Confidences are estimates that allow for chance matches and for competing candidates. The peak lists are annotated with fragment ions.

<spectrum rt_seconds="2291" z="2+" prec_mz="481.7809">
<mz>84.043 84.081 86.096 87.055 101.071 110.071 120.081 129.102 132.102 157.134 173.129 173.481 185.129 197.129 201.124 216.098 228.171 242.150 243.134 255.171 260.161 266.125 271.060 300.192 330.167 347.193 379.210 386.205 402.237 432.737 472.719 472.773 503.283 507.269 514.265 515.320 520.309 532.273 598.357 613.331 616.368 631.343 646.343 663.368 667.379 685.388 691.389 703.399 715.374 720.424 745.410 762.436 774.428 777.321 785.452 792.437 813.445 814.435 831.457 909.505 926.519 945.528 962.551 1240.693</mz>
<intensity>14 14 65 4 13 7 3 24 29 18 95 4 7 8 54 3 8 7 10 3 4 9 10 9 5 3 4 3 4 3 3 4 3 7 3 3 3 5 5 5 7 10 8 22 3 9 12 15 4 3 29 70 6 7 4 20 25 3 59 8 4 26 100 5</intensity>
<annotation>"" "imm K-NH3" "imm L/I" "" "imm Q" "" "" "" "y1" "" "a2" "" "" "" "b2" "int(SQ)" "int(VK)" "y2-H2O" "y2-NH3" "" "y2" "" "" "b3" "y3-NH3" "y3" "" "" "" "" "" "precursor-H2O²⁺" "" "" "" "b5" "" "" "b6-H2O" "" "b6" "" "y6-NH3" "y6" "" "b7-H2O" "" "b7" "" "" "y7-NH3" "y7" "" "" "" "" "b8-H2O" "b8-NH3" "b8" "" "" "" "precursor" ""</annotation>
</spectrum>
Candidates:
1. SLVKSTSQL | confident, 99%
Modifications: none | Calculated monoisotopic mass: 961.5444 Da | Bonds covered: 6 of 8 | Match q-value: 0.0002 | Source protein: ATP synthase F(0) complex subunit C2, mitochondrial (ATP5MC2, Q06055) | Measured neutral mass: 961.547 Da

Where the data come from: The sample is from Homo sapiens. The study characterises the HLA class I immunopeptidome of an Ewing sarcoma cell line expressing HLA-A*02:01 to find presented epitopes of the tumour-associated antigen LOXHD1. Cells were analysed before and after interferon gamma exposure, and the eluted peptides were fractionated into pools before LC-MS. The sample: run type: fraction series; strain: SK-N-MC expressing HLA-A*02:01; material: cells; health: Ewing sarcoma; treatment: untreated; extract: HLA class I peptides (bb7.2 immunoprecipitation); fraction: 4. The samples were not digested with a protease. Mass spectrometer: Orbitrap Fusion.